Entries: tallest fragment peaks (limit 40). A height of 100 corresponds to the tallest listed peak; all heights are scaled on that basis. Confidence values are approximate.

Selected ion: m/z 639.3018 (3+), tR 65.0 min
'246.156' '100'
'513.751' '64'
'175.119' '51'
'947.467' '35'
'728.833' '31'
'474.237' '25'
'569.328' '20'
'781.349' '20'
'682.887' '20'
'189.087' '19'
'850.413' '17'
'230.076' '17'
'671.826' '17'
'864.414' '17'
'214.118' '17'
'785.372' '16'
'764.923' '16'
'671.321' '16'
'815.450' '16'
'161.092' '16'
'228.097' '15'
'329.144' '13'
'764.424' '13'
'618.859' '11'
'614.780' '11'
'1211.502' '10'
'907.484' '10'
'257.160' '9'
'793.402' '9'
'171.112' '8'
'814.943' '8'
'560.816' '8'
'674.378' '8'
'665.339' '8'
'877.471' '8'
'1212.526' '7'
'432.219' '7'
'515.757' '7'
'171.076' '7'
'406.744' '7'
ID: TSGTIDLSDPERPDADAR, probability 99%
Chemical formula: C77H126N24O33
Mass error: -4.3 ppm
Protein: Non-ribosomal peptide synthase (SPO0849, Q5LV53)
Location: 1666-1683
Protein's organism: Ruegeria pomeroyi
Residues the ladder does not order: T1-S2, G3-T4, S8-D9, P10-D14, A15-D16
Assignments: y(2) = 246.156, y(9) 2+ = 513.751, y(1) = 175.119, y(13) 2+ = 728.833, b(2) = 189.087, y(12) 2+ isotope = 671.826, y(16) 2+ = 864.414, y(14) 2+ = 785.372, y(12) 2+ = 671.321, a(2) = 161.092, b(3)-H2O = 228.097, b(4)-H2O = 329.144, y(11) 2+ = 614.780, y(4) = 432.219, b(2)-H2O = 171.076

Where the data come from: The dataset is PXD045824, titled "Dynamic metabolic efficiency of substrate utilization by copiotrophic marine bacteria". The study covers Alteromonas macleodii and Ruegeria pomeroyi DSS-3. Experimental condition: strain: DSS-3; material: cells; medium: acetate. Protease for the digest: trypsin. Acquisition instrument: Orbitrap Fusion.